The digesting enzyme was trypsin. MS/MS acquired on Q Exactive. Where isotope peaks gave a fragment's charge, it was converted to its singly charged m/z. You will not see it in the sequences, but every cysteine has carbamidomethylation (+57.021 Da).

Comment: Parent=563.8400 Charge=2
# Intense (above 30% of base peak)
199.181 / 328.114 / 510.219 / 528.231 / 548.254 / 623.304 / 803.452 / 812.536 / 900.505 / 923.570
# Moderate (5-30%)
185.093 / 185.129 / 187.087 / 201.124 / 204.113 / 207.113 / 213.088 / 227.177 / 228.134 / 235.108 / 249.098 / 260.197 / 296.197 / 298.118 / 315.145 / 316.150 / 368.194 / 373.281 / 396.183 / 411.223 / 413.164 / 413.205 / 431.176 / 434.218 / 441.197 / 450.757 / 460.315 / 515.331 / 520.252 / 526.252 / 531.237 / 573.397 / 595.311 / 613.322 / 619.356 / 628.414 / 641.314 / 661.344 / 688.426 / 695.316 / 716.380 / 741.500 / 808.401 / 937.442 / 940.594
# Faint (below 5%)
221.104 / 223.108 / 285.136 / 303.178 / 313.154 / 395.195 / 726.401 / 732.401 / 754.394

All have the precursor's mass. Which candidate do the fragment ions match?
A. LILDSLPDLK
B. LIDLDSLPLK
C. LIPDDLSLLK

LIPDDLSLLK, option C. The number of matched b and y ions is 4 for A, 4 for B and 10 for C.

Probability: 0.99
What each peak is: a2+ (199.181) | b2+ (227.177) | y2+ (260.197) | internal-DLS (316.150) | internal-PDD (328.114) | y3+ (373.281) | internal-DDLS (431.176) | internal-IPDD (441.197) | y8++ (450.757) | y4+ (460.315) | internal-PDDLS (528.231) | y5+ (573.397) | internal-PDDLSL (641.314) | y6+ (688.426) | a7+ (726.401) | b7+ (754.394) | y7+ (803.452) | y8+ (900.505)